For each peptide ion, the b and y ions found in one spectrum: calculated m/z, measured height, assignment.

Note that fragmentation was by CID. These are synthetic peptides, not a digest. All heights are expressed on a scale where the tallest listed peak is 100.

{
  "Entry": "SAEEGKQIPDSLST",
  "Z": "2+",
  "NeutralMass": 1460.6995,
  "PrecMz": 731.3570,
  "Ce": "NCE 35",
  "msms": {"417.162": [2, "b4"],"571.770": [5, "b11++"],"602.278": [5, "b6"],"619.293": [100, "y6"],"628.312": [18, "b12++"],"652.322": [3, "y12++"],"671.828": [20, "b13++"],"687.841": [1, "y13++"],"843.421": [97, "b8"],"860.436": [2, "y8"],"940.473": [2, "b9"],"1045.552": [4, "y10"],"1055.500": [4, "b10"],"1142.532": [5, "b11"],"1174.595": [2, "y11"],"1255.616": [10, "b12"]}
}

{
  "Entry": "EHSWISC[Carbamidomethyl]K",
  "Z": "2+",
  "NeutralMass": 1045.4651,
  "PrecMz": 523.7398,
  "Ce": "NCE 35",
  "msms": {"267.109": [25, "b2"],"307.143": [6, "y2"],"354.141": [6, "b3"],"394.175": [42, "y3"],"450.687": [2, "b7++"],"459.219": [21, "y7++"],"507.260": [32, "y4"],"540.220": [2, "b4"],"653.304": [6, "b5"],"693.339": [32, "y5"],"740.336": [3, "b6"],"780.371": [100, "y6"],"900.367": [2, "b7"]}
}

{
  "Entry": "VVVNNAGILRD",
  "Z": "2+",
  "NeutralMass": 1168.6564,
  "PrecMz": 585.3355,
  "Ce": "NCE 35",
  "msms": {"199.144": [20, "b2"],"290.146": [22, "y2"],"298.213": [11, "b3"],"379.711": [2, "y7++"],"403.230": [45, "y3"],"412.255": [6, "b4"],"436.733": [2, "y8++"],"486.267": [90, "y9++"],"516.314": [12, "y4"],"518.817": [100, "b10++"],"526.298": [12, "b5"],"535.801": [9, "y10++"],"573.336": [48, "y5"],"597.336": [8, "b6"],"644.373": [33, "y6"],"654.357": [4, "b7"],"758.416": [25, "y7"],"767.441": [13, "b8"],"872.458": [56, "y8"],"880.525": [13, "b9"],"971.527": [87, "y9"],"1070.595": [2, "y10"]}
}

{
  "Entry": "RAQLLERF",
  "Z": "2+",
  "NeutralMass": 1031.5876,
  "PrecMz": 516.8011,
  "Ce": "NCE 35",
  "msms": {"166.086": [8, "y1"],"228.146": [9, "b2"],"282.661": [3, "y4++"],"291.690": [1, "b5++"],"322.187": [36, "y2"],"339.203": [3, "y5++"],"356.204": [9, "b3"],"403.232": [18, "y6++"],"434.262": [100, "b7++"],"438.751": [18, "y7++"],"451.230": [5, "y3"],"469.288": [26, "b4"],"564.314": [5, "y4"],"582.372": [36, "b5"],"677.398": [9, "y5"],"711.415": [57, "b6"],"805.457": [14, "y6"],"867.516": [6, "b7"],"876.494": [13, "y7"]}
}

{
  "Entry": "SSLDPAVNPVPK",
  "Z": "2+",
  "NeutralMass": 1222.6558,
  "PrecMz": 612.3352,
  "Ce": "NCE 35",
  "msms": {"175.071": [2, "b2"],"244.166": [17, "y2"],"288.155": [3, "b3"],"403.182": [48, "b4"],"411.248": [18, "y8++"],"440.287": [8, "y4"],"468.761": [8, "y9++"],"500.235": [2, "b5"],"525.303": [7, "y10++"],"554.330": [26, "y5"],"571.272": [4, "b6"],"653.398": [6, "y6"],"670.341": [19, "b7"],"724.435": [4, "y7"],"784.384": [7, "b8"],"821.488": [100, "y8"],"936.515": [18, "y9"],"980.505": [22, "b10"],"1049.599": [3, "y10"],"1077.557": [2, "b11"]}
}

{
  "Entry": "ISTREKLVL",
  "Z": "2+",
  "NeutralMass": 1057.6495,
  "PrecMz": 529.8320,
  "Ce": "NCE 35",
  "msms": {"201.123": [3, "b2"],"231.170": [7, "y2"],"344.254": [1, "y3"],"358.208": [4, "b6++"],"414.751": [12, "b7++"],"429.774": [3, "y7++"],"458.272": [3, "b4"],"464.285": [100, "b8++"],"472.349": [27, "y4"],"473.290": [28, "y8++"],"587.315": [3, "b5"],"715.410": [16, "b6"],"828.494": [18, "b7"],"858.541": [2, "y7"],"927.562": [4, "b8"],"945.573": [2, "y8"]}
}

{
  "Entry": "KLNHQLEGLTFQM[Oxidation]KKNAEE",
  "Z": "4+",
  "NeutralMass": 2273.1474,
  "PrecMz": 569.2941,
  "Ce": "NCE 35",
  "msms": {"247.148": [6, "b4++"],"288.496": [4, "b7+++"],"311.177": [17, "b5++"],"345.198": [13, "b9+++"],"359.690": [6, "y6++"],"367.719": [24, "b6++"],"414.533": [2, "y10+++"],"432.240": [31, "b7++"],"433.208": [6, "y7++"],"452.227": [6, "y11+++"],"460.751": [6, "b8++"],"462.183": [4, "y4"],"470.589": [2, "b12+++"],"493.288": [30, "b4"],"497.237": [6, "y8++"],"517.293": [17, "b9++"],"519.601": [9, "b13+++"],"551.943": [22, "y14+++"],"562.299": [6, "b14+++"],"590.278": [9, "y5"],"594.629": [6, "y15+++"],"604.998": [6, "b15+++"],"621.347": [39, "b5"],"640.316": [20, "y16+++"],"641.351": [11, "b11++"],"643.012": [4, "b16+++"],"666.691": [11, "b17+++"],"677.837": [7, "y11++"],"678.330": [31, "y17+++"],"705.380": [11, "b12++"],"706.348": [100, "y12++"],"709.705": [28, "b18+++"],"716.025": [46, "y18+++"],"718.373": [13, "y6"],"734.431": [4, "b6"],"770.869": [98, "y13++"],"778.898": [2, "b13++"],"827.411": [52, "y14++"],"865.408": [4, "y7"],"891.441": [6, "y15++"]}
}